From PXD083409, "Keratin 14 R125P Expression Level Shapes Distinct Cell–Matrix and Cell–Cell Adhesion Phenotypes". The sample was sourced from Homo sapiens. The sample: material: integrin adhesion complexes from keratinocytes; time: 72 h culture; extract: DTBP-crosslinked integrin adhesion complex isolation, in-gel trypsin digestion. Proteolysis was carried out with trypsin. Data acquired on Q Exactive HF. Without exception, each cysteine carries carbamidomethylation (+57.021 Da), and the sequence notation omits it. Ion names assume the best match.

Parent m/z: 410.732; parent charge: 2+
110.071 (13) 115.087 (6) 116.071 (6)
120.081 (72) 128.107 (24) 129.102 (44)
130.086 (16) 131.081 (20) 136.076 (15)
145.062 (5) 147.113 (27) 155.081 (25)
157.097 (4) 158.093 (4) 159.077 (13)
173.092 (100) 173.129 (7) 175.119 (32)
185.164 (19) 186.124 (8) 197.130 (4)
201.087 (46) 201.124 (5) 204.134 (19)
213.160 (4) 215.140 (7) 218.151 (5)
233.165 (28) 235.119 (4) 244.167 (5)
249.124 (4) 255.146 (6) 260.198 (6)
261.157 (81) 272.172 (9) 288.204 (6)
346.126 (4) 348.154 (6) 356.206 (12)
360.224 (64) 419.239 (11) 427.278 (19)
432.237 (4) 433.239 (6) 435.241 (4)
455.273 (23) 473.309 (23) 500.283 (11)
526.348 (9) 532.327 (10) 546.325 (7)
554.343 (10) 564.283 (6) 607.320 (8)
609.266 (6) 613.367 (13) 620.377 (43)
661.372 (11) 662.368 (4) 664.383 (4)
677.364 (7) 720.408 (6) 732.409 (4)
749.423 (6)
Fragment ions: {"y1": 147.113, "y2": 204.134, "y3": 261.157, "y4": 360.224, "y5": 473.309, "y6": 620.377, "y7": 749.423, "b2": 201.087, "b3": 348.154, "y1-H2O": 129.102, "y1-NH3": 130.086, "y2-H2O": 186.124, "a2": 173.092, "internal VG": 157.097, "internal IV-CO": 185.164, "internal IV": 213.160, "Imm-F": 120.081}
Candidate sequences:
* AEFIVGGK (high)
Mods: none | Matched intensity: 56% | Bond coverage: 7 of 7 | Taxon: Homo sapiens | Neutral mass: 819.449 Da | Stretches of unproven order: none